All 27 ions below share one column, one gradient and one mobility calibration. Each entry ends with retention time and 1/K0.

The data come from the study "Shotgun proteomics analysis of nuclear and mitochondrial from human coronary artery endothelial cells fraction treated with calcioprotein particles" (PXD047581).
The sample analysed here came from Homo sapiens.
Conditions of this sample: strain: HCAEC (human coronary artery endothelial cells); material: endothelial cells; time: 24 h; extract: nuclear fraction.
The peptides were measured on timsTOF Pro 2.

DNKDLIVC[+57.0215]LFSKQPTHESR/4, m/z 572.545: 29.5 min, 1/K0 0.833
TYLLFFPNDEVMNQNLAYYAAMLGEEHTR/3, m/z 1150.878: 52.2 min, 1/K0 1.218
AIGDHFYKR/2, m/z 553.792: 9.3 min, 1/K0 0.884
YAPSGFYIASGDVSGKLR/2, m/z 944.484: 29.6 min, 1/K0 1.210
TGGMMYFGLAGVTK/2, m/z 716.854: 38.8 min, 1/K0 0.993
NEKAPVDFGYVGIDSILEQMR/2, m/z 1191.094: 49.1 min, 1/K0 1.275
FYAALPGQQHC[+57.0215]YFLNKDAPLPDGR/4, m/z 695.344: 33.4 min, 1/K0 0.918
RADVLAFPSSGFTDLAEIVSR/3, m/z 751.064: 49.5 min, 1/K0 0.926
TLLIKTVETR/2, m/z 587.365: 17.4 min, 1/K0 0.946
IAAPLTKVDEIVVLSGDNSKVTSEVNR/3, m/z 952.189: 37.2 min, 1/K0 1.149
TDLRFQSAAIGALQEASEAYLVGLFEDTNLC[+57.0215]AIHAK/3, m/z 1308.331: 53.3 min, 1/K0 1.397
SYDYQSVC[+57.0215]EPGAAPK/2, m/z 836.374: 17.4 min, 1/K0 1.048
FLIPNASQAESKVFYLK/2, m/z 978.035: 39.9 min, 1/K0 1.257
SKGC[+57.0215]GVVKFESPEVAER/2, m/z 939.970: 15.3 min, 1/K0 1.101
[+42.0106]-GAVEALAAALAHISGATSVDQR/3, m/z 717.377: 53.7 min, 1/K0 1.000
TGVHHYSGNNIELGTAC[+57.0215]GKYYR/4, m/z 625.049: 14.1 min, 1/K0 0.930
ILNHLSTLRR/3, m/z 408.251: 11.1 min, 1/K0 0.739
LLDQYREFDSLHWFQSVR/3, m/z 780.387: 42.8 min, 1/K0 0.994
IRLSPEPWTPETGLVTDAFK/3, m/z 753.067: 43.6 min, 1/K0 0.910
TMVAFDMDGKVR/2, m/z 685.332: 23.4 min, 1/K0 1.035
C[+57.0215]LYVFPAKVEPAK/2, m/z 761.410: 26.6 min, 1/K0 1.043
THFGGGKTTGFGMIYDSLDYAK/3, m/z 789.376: 33.8 min, 1/K0 0.945
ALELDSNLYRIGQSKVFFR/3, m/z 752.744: 39.4 min, 1/K0 0.997
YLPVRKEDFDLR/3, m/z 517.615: 20.9 min, 1/K0 0.792
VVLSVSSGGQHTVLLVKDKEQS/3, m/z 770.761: 22.8 min, 1/K0 1.041
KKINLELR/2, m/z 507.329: 9.8 min, 1/K0 0.871
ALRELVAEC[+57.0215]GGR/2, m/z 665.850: 13.8 min, 1/K0 0.962